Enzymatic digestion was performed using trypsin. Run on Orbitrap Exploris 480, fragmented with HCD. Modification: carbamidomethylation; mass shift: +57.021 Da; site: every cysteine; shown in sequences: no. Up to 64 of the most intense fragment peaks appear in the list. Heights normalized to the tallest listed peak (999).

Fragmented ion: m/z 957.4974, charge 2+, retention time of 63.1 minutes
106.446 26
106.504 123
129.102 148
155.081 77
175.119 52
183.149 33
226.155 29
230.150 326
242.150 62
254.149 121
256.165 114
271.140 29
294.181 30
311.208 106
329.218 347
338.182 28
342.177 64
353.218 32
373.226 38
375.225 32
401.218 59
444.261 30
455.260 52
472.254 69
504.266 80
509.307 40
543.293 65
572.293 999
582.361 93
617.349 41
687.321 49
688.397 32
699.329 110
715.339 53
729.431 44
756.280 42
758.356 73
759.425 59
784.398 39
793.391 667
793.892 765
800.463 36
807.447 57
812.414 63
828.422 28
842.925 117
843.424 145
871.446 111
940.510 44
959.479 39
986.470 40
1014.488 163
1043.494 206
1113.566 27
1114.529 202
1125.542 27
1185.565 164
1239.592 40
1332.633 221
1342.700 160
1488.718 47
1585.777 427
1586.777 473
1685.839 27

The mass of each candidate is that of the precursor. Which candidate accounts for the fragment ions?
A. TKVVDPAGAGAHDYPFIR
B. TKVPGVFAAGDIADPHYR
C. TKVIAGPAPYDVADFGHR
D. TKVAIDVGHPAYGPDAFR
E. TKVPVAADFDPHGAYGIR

B. Matched b and y ions by option: 6 for A, 21 for B, 6 for C, 6 for D and 7 for E.

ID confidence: 99%
Matched peaks: [(155.081, "internal-PG"), (175.119, "y1"), (230.150, "b2"), (254.149, "internal-VPG"), (311.208, "b3-H2O"), (329.218, "b3"), (338.182, "y2"), (353.218, "internal-VPGV"), (401.218, "internal-PGVF"), (472.254, "internal-PGVFA"), (543.293, "internal-PGVFAA"), (572.293, "y4"), (582.361, "b6"), (687.321, "y5"), (729.431, "b7"), (758.356, "y6"), (793.391, "y15 2+"), (793.892, "y15 2+ iso1"), (800.463, "b8"), (842.925, "y16 2+"), (843.424, "y16 2+ iso1"), (871.446, "y7"), (986.470, "y8"), (1043.494, "y9"), (1114.529, "y10"), (1185.565, "y11"), (1332.633, "y12"), (1342.700, "b14"), (1488.718, "y14"), (1585.777, "y15"), (1586.777, "y15 iso1")]